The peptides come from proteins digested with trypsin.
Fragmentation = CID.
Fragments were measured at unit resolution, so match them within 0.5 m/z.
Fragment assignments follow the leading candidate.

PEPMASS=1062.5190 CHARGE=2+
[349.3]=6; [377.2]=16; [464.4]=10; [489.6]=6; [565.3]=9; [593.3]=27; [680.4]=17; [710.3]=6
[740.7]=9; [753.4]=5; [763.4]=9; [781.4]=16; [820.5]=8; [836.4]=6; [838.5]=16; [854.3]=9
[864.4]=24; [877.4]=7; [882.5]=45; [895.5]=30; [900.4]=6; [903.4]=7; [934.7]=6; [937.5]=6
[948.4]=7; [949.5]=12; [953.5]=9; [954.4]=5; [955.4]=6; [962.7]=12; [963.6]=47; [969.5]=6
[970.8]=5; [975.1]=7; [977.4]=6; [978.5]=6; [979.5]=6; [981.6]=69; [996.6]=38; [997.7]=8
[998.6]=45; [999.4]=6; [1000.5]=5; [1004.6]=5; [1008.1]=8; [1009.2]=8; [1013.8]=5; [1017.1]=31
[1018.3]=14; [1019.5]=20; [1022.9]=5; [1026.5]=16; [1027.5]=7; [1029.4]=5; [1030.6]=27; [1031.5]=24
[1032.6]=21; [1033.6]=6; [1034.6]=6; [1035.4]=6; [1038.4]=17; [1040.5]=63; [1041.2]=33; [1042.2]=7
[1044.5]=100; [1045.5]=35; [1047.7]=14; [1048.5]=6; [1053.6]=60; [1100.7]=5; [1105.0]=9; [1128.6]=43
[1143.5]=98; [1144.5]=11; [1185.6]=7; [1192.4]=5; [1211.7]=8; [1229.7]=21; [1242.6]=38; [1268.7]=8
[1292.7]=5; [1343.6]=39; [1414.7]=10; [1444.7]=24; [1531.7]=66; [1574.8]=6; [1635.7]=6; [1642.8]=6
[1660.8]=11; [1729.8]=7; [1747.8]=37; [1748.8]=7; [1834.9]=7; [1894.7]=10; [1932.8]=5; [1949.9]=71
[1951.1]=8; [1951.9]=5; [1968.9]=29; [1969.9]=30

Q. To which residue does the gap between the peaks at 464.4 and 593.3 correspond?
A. Peak-to-peak difference 128.9; matches glutamate (E), residue mass 129.0.

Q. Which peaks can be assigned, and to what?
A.
349.3: a1
377.2: b1
464.4: b2
565.3: a3
593.3: b3
680.4: b4
710.3: y5
753.4: a5
763.4: b5-H2O
781.4: b5
820.5: y6-H2O
838.5: y6
864.4: b6-H2O
877.4: y7-H2O
882.5: b6
895.5: y7
953.5: a7
963.6: b7-H2O
978.5: y8-H2O
981.6: b7
996.6: y8
997.7: y8 M+1
1053.6: p-H2O^2+
1100.7: a8
1128.6: b8
1143.5: y9
1144.5: y9 M+1
1211.7: b9-H2O
1229.7: b9
1242.6: y10
1268.7: b10-H2O
1343.6: y11
1414.7: b11
1444.7: y12
1531.7: y13
1574.8: b12
1642.8: y14-H2O
1660.8: y14
1729.8: y15-H2O
1747.8: y15
1748.8: y15 M+1
1834.9: b14
1949.9: b15

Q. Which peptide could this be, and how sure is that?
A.
1) [+229.1629]-FSESTTVFTGQC[+57.0215]FIDR - 99%

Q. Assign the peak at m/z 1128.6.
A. Ion: b8. m/z: 1128.6. Corresponds to the first 8 residues (FSESTTVF), charge 1+.